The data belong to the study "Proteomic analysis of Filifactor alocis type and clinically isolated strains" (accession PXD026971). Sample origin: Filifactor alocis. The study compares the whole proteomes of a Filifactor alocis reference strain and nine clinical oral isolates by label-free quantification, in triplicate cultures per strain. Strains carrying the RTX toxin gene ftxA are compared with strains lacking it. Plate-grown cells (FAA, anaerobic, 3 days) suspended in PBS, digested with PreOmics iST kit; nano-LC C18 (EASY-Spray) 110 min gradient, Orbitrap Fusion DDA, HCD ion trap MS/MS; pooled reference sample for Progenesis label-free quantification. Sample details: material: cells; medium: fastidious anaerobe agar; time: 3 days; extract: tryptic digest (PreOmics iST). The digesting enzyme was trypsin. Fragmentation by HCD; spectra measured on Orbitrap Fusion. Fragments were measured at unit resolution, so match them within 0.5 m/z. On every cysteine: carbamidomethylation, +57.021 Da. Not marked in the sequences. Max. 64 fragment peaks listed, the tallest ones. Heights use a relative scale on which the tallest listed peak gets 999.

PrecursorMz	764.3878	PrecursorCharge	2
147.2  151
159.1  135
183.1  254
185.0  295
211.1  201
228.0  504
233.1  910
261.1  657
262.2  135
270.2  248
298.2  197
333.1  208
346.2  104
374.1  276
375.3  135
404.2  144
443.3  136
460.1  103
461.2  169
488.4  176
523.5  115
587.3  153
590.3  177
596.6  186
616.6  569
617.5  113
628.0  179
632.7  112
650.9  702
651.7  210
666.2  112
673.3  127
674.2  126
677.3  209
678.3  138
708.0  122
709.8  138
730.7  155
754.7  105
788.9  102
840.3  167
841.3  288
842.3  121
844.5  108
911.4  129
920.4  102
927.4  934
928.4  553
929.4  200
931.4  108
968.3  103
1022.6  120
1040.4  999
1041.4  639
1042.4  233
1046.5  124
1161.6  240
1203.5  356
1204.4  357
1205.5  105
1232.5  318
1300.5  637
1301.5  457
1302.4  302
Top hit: INPYLSYSWAWK (0.99)
Mods: none; Intensity explained: 44%; Backbone bonds with an ion: 10 of 11; Taxon: Filifactor alocis; Observed mass: 1526.761 Da
Marked peaks: imm W (159.1) | b2-NH3 (211.1) | b2 (228.0) | y2 (333.1) | y3 (404.2) | a4 (460.1) | y4 (590.3) | y10 2+ (650.9) | y5 (677.3) | y11 2+ (708.0) | y6 (840.3) | b8-H2O (920.4) | y7 (927.4) | y7 iso1 (928.4) | y8 (1040.4) | y8 iso1 (1041.4) | y9 (1203.5) | y10 (1300.5) | y10 iso1 (1301.5)